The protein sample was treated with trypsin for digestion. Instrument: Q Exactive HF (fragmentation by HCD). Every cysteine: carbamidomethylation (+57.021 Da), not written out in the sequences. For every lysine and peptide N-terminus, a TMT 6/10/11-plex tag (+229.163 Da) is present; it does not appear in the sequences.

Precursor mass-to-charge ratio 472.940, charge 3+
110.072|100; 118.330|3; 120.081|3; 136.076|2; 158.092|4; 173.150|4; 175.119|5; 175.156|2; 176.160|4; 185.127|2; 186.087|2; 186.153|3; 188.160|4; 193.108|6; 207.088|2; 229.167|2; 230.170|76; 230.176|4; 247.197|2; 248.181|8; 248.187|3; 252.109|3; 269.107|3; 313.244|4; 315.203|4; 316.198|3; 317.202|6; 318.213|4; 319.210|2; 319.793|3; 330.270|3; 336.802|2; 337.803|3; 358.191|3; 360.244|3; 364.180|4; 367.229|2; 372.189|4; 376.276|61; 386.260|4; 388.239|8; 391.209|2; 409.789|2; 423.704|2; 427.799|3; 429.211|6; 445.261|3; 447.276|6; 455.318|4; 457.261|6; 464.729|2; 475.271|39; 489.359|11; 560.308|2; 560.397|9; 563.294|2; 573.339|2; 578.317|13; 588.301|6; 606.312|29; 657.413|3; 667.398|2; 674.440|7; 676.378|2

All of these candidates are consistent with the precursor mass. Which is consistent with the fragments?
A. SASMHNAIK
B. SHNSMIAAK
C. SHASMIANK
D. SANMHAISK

(A)
Count the b and y ions that match: 11 for A, 2 for B, 4 for C and 3 for D.

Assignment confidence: 99%
Fragment annotation: 110.072 is imm(H); 158.092 is internal NA-CO; 185.127 is internal AI; 186.087 is internal NA; 230.170 is whole tag; 252.109 is internal HN; 269.107 is internal MH; 317.202 is b1; 360.244 is a2; 372.189 is b5²⁺; 376.276 is y1; 388.239 is b2; 429.211 is b6²⁺; 447.276 is a3; 457.261 is b3-H2O; 464.729 is b7²⁺; 475.271 is b3; 489.359 is y2; 560.397 is y3; 578.317 is a4; 588.301 is b4-H2O; 606.312 is b4; 657.413 is y4-NH3; 674.440 is y4